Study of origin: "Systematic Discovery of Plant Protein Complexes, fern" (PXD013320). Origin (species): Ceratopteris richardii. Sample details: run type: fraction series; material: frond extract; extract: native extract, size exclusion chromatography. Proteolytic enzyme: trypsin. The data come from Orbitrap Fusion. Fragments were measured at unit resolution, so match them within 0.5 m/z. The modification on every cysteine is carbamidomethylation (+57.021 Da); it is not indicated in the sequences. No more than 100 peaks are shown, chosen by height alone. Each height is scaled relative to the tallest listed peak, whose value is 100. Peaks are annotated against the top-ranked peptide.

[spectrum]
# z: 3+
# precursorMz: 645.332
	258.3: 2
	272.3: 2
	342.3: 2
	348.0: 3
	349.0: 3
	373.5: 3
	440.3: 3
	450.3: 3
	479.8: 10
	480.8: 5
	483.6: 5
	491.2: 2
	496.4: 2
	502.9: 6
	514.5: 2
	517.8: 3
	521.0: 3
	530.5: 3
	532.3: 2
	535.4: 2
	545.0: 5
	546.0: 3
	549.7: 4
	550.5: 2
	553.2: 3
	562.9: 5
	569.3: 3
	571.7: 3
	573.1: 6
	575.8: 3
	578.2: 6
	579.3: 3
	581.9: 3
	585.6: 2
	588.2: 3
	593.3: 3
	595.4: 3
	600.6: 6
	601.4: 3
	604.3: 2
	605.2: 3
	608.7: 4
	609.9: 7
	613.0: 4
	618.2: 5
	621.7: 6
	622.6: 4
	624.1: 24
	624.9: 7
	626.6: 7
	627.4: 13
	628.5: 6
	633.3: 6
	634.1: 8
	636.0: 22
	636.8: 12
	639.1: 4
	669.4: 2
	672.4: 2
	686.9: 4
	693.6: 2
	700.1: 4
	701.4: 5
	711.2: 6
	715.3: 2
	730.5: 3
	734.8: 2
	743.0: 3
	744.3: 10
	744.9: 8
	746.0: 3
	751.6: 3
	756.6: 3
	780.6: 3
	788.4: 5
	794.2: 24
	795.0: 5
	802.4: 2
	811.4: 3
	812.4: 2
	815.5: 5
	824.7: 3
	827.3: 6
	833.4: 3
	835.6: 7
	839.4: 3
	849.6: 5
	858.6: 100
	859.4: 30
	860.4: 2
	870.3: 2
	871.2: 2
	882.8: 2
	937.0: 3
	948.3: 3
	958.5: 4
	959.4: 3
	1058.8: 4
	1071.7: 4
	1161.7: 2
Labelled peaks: {"604.3": "y_5", "701.4": "y_6", "788.4": "y_7", "1071.7": "y_10", "744.3": "y_14^2+", "794.2": "y_15^2+", "858.6": "y_16^2+", "348.0": "b_3", "627.4": "y_12-H2O^2+", "479.8": "y_9^2+ or b_9-H2O^2+"}
Candidates, best first: {"AM(ox)EVDTTVLGLSPEEAKK": 0.99}
Mods: oxidation on M2 | Explained intensity: 31% | Organism: Ceratopteris richardii | Measured neutral mass: 1932.974 Da | Order not fixed by the main ion series: A1-M2, D5-V8, L9-L11, E14-K18